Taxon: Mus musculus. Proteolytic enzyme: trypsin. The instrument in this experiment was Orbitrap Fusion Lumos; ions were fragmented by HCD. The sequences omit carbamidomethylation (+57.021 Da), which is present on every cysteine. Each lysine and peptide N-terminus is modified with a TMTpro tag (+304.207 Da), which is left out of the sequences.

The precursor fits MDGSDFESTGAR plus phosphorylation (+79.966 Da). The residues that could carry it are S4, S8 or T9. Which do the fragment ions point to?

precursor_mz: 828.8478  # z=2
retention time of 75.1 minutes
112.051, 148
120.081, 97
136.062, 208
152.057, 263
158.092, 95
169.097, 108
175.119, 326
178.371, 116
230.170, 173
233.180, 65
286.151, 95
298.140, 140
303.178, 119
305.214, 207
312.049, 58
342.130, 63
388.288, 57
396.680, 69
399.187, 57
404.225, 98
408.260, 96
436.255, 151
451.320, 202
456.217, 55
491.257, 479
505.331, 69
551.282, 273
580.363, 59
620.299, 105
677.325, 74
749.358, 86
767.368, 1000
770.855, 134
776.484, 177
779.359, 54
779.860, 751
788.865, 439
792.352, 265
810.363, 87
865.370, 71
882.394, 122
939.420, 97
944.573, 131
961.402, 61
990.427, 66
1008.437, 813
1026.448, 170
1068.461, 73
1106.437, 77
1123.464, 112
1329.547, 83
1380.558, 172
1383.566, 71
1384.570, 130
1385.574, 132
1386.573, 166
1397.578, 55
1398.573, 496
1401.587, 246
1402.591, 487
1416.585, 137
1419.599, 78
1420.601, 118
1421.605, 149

It is on S4, making the peptide MDGS[Phospho]DFESTGAR. Placement on S4 fits y5 at 491.257, y7 at 767.368 and y8 at 882.394; placement on S8 does not. It is S4, and not T9, that fits y5 at 491.257, y7 at 767.368 and y8 at 882.394.

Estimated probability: 99%
Ions assigned: 175.119 y1; 303.178 y3; 404.225 y4; 491.257 y5; 620.299 y6; 767.368 y7; 882.394 y8; 436.255 b1; 551.282 b2; 158.092 y1-NH3; 286.151 y3-NH3; 749.358 y7-H2O; 865.370 y8-NH3; 1008.437 y10-H3PO4; 1123.464 y11-H3PO4; 677.325 b4-H3PO4; 792.352 b5-H3PO4; 939.420 b6-H3PO4; 1068.461 b7-H3PO4; 408.260 a1; 779.860 parent-H3PO4 2+; 120.081 immonium F; 305.214 whole tag